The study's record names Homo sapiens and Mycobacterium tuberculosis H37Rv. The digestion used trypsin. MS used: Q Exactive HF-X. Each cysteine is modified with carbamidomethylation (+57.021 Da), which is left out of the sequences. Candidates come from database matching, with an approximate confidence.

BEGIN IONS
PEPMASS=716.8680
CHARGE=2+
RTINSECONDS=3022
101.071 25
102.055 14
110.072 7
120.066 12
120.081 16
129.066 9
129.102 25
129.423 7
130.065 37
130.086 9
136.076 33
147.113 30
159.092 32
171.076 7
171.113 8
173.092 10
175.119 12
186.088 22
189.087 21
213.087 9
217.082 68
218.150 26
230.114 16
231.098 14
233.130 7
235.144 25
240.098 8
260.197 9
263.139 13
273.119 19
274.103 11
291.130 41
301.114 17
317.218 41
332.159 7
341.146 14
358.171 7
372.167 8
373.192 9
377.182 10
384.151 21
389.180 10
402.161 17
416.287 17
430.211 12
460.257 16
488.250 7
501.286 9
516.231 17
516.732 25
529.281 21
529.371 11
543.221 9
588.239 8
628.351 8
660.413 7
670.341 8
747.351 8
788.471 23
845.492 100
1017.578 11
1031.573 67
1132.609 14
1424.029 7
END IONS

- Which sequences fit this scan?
  TDGQWGGAMLVVAK
Conf.: confident

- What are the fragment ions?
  [(101.071, "imm(Q)"), (129.066, "int GA"), (129.102, "y1-H2O+"), (130.086, "y1-NH3+"), (147.113, "y1+"), (159.092, "imm(W)"), (171.113, "int VA"), (186.088, "int GQ"), (189.087, "a2+"), (217.082, "b2+"), (218.150, "y2+"), (274.103, "b3+"), (301.114, "int DGQ"), (317.218, "y3+"), (372.167, "int GQW"), (373.192, "int GAML"), (384.151, "b4-H2O+"), (402.161, "b4+"), (416.287, "y4+"), (529.371, "y5+"), (588.239, "b5+"), (660.413, "y6+"), (788.471, "y8+"), (845.492, "y9+"), (1031.573, "y10+")]

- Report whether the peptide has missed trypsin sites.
  None present.

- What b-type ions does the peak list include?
  b2, b3, b4 and b5.

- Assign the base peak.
  The ion observed at m/z 845.492 is y9+. It represents the last 9 residues (GGAMLVVAK), charge 1+.